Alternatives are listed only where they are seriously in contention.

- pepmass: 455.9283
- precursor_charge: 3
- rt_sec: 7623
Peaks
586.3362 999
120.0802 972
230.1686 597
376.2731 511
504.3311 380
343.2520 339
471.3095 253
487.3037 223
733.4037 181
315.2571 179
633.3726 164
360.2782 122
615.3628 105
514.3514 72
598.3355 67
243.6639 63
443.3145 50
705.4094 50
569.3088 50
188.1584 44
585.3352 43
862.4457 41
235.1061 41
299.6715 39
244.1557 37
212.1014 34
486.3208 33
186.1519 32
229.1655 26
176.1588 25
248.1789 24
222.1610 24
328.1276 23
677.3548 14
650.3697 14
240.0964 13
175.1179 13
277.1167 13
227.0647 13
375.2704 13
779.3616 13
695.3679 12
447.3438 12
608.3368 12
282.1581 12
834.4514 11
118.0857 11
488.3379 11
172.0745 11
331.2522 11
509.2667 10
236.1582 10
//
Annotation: 376.2731 is y(1), 504.3311 is y(2), 633.3726 is y(3), 343.2520 is b(1), 471.3095 is b(2), 586.3362 is b(3), 733.4037 is b(4), 862.4457 is b(5), 486.3208 is y(2)-H2O, 487.3037 is y(2)-NH3, 244.1557 is y(2)-NH3(2+), 615.3628 is y(3)-H2O, 569.3088 is b(3)-NH3, 315.2571 is a(1), 443.3145 is a(2), 705.4094 is a(4), 834.4514 is a(5), 277.1167 is internal-FE, 120.0802 is F immonium, 230.1686 is cleaved tag
Candidates, best first:
- [TMT6plex]-LQDFEQK[TMT6plex]	confident, 99%
Monoisotopic mass: 1364.7706 Da
Precursor error: -5.5 ppm
Share of listed intensity explained: 85%
Cleavages seen: 6 of 6
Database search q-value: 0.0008
Precursor neutral mass: 1364.763 Da
Residues the ladder does not order: none

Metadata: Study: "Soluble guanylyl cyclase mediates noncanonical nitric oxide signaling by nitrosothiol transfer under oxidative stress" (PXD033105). Species listed for the study: Mus musculus and Rattus norvegicus. The proteins had been digested by trypsin. Mass spectrometer used: Q Exactive HF.